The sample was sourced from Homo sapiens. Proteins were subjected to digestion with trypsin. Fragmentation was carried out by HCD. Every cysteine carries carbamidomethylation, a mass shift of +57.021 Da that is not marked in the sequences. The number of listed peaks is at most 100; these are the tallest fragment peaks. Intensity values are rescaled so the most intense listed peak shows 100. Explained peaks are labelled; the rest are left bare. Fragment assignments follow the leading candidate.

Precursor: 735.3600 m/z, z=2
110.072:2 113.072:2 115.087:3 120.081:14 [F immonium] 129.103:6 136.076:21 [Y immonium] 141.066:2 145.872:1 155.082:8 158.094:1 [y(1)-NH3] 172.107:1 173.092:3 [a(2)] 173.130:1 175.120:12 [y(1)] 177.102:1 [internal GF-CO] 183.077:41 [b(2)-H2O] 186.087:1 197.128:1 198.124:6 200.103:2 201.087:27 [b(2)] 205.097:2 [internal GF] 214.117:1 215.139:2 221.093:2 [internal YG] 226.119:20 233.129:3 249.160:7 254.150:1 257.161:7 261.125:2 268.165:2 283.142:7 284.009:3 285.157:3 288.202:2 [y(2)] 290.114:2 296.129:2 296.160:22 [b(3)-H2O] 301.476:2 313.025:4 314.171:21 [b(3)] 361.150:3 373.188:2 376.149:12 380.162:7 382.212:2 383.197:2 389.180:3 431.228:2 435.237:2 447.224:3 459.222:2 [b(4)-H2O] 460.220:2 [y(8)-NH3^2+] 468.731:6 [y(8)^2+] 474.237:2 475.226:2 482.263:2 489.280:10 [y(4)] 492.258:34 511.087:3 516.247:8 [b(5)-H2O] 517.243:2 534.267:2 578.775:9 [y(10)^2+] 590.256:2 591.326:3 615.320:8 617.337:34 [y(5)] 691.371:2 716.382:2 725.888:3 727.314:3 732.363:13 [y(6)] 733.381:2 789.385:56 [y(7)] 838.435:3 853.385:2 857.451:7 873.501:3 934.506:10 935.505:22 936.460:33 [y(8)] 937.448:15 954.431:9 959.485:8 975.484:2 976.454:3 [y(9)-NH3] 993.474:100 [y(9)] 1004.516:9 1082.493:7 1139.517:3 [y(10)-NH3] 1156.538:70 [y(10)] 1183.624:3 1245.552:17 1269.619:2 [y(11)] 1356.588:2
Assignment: [+42.0106]-SAIYGFGDQSNLR, 99%
Chemical formula: C64H96N18O22; Neutral mass: 1468.705 Da; Stretches of unproven order: S1-A2, S10-N11